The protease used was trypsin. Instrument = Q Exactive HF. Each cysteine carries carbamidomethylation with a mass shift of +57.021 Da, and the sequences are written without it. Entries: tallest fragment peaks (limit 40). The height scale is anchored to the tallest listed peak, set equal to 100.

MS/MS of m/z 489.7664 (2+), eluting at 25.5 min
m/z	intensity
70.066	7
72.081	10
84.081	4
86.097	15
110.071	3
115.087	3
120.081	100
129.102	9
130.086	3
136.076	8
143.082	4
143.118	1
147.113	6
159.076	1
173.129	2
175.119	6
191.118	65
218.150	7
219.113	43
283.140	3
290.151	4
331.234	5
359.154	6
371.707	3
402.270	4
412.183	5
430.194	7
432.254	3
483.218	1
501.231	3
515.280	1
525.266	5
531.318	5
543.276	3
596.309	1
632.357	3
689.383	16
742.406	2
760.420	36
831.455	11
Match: no confident match